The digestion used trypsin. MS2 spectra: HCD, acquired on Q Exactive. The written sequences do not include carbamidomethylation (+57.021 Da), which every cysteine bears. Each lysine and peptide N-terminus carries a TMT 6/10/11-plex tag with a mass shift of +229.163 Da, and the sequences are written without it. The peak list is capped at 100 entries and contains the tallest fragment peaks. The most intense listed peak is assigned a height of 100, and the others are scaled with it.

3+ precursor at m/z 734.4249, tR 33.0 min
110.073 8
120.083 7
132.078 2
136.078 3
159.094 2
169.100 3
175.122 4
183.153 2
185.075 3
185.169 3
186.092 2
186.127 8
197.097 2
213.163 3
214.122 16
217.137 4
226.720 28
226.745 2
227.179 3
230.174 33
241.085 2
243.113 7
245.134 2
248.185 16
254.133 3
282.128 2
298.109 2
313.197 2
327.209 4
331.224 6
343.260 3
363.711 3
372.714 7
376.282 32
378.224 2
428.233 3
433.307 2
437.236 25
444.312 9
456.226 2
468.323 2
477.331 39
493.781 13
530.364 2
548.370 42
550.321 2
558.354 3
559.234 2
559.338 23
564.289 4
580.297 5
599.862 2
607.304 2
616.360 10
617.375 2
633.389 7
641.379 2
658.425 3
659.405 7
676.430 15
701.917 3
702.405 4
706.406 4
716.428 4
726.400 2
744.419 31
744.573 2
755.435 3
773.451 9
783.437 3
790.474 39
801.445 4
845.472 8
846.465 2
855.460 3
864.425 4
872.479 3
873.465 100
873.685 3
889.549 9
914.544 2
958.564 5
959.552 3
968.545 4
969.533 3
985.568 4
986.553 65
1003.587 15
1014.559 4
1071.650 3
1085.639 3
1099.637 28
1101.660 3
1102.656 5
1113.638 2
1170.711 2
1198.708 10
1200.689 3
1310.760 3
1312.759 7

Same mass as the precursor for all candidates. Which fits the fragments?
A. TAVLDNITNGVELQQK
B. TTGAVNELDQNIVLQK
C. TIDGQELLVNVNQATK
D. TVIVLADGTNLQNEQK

Candidate C. b and y ion matches: 2 for A, 5 for B, 18 for C and 4 for D.

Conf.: 90%
Assigned peaks:
y1: 376.282
y2: 477.331
y3: 548.370
y4: 676.430
y5: 790.474
y6: 889.549
y7: 1003.587
y8: 1102.656
b1: 331.224
b2: 444.312
b3: 559.338
b4: 616.360
b5: 744.419
b6: 873.465
b7: 986.553
b8: 1099.637
b9: 1198.708
b10: 1312.759
y3-18: 530.364
y4-18: 658.425
y4-17: 659.405
y5-17: 773.451
y7-17^2: 493.781
y8-17: 1085.639
y9-17^2: 599.862
b6-18: 855.460
b7-18: 968.545
b7-17: 969.533
a5: 716.428
a6: 845.472
a7: 958.564
a8: 1071.650
a9: 1170.711
internal-LV-28: 185.169
internal-GQ: 186.092
internal-VN-28: 186.127
internal-LV: 213.163
internal-VN: 214.122
internal-LL: 227.179
internal-NQ: 243.113
internal-VNV: 313.197
internal-LVN: 327.209
internal-NVNQ: 456.226
intact tag: 230.174
a6 13C: 846.465
a7 13C: 959.552